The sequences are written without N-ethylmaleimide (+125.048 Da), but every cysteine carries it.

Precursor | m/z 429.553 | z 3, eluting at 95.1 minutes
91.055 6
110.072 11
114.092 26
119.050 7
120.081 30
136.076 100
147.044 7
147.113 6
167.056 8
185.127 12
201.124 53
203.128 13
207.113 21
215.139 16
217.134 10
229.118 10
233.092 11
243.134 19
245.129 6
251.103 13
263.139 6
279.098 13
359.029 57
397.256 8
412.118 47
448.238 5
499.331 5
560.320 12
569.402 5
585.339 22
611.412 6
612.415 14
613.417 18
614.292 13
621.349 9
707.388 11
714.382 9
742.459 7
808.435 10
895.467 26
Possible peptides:
* YDISTFYHIK: high
Modified residues: none; Formula: C62H87N13O17; Explained intensity: 35%; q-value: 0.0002; Taxon: Drosophila melanogaster; Measured neutral mass: 1285.637 Da
Peak identities:
91.055 6 none
110.072 11 H immonium
114.092 26 none
119.050 7 none
120.081 30 F immonium
136.076 100 Y immonium
147.044 7 none
147.113 6 y(1)
167.056 8 none
185.127 12 none
201.124 53 none
203.128 13 none
207.113 21 none
215.139 16 none
217.134 10 none
229.118 10 none
233.092 11 none
243.134 19 none
245.129 6 none
251.103 13 a(2)
263.139 6 none
279.098 13 b(2)
359.029 57 none
397.256 8 y(3)
412.118 47 none
448.238 5 y(7)^2
499.331 5 none
560.320 12 y(4)
569.402 5 none
585.339 22 none
611.412 6 none
612.415 14 none
613.417 18 none
614.292 13 none
621.349 9 none
707.388 11 y(5)
714.382 9 none
742.459 7 none
808.435 10 y(6)
895.467 26 y(7)

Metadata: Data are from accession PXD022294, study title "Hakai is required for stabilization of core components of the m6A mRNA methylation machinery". Sample: Drosophila melanogaster. The peptides come from proteins digested with trypsin. Instrument = Q Exactive Plus; fragmentation = HCD.